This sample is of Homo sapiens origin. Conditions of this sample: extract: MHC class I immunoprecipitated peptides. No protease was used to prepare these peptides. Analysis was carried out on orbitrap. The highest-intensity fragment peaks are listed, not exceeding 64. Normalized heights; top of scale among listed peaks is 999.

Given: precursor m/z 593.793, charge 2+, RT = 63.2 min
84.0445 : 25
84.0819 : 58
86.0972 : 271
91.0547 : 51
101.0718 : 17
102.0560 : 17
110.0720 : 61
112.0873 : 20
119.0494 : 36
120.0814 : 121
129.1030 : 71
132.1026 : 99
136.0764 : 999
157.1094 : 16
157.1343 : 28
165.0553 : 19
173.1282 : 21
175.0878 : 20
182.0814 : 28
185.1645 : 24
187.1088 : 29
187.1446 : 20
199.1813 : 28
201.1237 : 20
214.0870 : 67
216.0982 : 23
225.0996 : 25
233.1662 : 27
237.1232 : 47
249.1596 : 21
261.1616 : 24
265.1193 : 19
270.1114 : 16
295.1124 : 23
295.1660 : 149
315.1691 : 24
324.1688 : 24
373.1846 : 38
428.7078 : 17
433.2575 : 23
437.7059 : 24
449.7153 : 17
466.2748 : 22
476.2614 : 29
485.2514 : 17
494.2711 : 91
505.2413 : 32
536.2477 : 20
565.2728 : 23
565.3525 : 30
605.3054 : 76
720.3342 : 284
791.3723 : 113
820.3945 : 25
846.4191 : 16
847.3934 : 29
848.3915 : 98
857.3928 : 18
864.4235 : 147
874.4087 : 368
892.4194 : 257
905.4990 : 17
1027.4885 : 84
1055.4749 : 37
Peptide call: RLYGDDATYL
Posterior probability: 99%
Cleavages seen: 6 of 9 | From protein: Rho guanine nucleotide exchange factor TIAM1 (TIAM1, Q13009) | Protein's organism: Homo sapiens | Neutral mass: 1185.571 Da | Order not shown by the fragments: R1-Y3, G4-D5
Matched peaks: 86.0972 [imm L/I], 112.0873 [imm R-NH3], 132.1026 [y(1)], 136.0764 [imm Y], 237.1232 [int TY-CO], 265.1193 [int TY], 295.1660 [y(2)], 433.2575 [b(3)], 437.7059 [b(8)-H2O²⁺], 605.3054 [b(5)], 720.3342 [b(6)], 791.3723 [b(7)], 864.4235 [a(8)], 874.4087 [b(8)-H2O], 892.4194 [b(8)], 1027.4885 [a(9)], 1055.4749 [b(9)]